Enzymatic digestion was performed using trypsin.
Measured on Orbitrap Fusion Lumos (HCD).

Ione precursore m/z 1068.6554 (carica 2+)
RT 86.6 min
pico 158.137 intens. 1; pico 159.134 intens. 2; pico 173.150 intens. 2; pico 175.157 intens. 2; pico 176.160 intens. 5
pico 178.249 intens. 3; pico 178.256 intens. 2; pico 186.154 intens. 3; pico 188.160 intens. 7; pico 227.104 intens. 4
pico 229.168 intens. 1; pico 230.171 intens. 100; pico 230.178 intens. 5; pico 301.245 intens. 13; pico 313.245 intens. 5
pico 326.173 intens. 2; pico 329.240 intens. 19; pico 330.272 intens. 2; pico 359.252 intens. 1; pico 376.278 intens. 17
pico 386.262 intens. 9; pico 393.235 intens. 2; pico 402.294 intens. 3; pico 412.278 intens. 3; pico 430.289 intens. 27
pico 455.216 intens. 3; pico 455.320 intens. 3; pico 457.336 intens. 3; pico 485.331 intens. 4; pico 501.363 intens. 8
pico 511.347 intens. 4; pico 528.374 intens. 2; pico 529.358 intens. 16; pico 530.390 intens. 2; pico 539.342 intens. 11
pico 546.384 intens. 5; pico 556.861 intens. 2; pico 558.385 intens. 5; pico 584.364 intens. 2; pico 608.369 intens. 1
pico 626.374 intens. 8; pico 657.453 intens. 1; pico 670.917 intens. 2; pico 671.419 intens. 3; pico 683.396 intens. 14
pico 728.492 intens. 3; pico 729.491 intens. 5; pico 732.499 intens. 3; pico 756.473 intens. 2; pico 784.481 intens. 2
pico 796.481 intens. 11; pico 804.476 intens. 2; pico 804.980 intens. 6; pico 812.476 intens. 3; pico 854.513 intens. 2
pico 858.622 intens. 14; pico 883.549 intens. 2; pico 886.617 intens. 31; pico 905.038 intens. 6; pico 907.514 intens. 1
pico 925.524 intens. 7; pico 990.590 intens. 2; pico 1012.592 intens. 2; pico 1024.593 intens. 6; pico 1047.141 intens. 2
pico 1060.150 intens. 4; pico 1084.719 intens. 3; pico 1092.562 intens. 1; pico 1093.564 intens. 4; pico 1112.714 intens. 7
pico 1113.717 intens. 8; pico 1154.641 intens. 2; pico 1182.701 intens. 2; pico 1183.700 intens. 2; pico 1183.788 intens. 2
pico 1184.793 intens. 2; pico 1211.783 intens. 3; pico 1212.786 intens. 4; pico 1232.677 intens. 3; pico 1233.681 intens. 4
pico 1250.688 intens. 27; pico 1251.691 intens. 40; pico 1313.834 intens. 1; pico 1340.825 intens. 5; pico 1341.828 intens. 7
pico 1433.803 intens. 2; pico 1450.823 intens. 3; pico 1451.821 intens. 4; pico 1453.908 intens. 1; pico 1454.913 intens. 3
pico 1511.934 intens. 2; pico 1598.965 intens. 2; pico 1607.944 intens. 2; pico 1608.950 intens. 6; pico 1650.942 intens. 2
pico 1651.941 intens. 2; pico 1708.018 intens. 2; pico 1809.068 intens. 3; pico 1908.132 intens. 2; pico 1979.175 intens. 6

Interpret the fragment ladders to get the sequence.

Taking the precursor at m/z 1068.6554 with its charge of 2+, we get a neutral mass of 2135.296 Da.

Starting from water plus a proton (19.018), the y series reads from the C-terminus:
y1 376.278: +357.260 = K(+229.16)
y2 539.342: +163.064 = Y
y3 626.374: +87.032 = S
y4 683.396: +57.022 = G
y5 796.481: +113.085 = L/I
y6 925.524: +129.043 = E
y7 1024.593: +99.069 = V
y9 1250.688: +226.095 = possibly E + P
y10 1607.944: +357.256 = K(+229.16)
What is left from the last y ion to MH+: 528.36 = a gap of unknown composition

The b-ion series, read from the N-terminus, with a start of 1.007 (one proton):
b1 329.240: +328.233 = V with the terminal +229.16
b2 430.289: +101.049 = T
b3 529.358: +99.069 = V
b4 886.617: +357.259 = K(+229.16)
b6 1112.714: +226.097 = possibly E + P
b7 1211.783: +99.069 = V
b8 1340.825: +129.042 = E
b9 1453.908: +113.083 = L/I

That gives [+229.1629]-VTVK[+229.1629][226.097]VELGSYK[+229.1629]; these steps do not settle the rest. I and L are not distinguished.

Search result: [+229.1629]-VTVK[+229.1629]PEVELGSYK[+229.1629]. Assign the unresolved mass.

PE accounts for the 226.097 gap (calc. 226.095).
Total: 2135.281 Da calculated, 2135.296 Da from the precursor.

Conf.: 99%
Fragment matches: y1 = 376.278; y2 = 539.342; y3 = 626.374; y4 = 683.396; y5 = 796.481; y6 = 925.524; y7 = 1024.593; y9 = 1250.688; y10 = 1607.944; y10^2 = 804.476; b1 = 329.240; b2 = 430.289; b3 = 529.358; b4 = 886.617; b6 = 1112.714; b6^2 = 556.861; b7 = 1211.783; b8 = 1340.825; b8^2 = 670.917; b9 = 1453.908; y1-NH3 = 359.252; y3-H2O = 608.369; y6-H2O = 907.514; y9-H2O = 1232.677; b2-H2O = 412.278; b3-H2O = 511.347; a1 = 301.245; a2 = 402.294; a3 = 501.363; a4 = 858.622; a6 = 1084.719; a7 = 1183.788; precursor-NH3^2 = 1060.150; internal PE = 227.104; internal PEV = 326.173; internal PEVE = 455.216; internal K[+229.1629]P = 455.320; internal VK[+229.1629] = 457.336; internal TVK[+229.1629] = 558.385; internal K[+229.1629]PE = 584.364; cleaved tag = 230.171; b8^2+i = 671.419; b6+i = 1113.717; a7+i = 1184.793; b7+i = 1212.786; y9+i = 1251.691; b8+i = 1341.828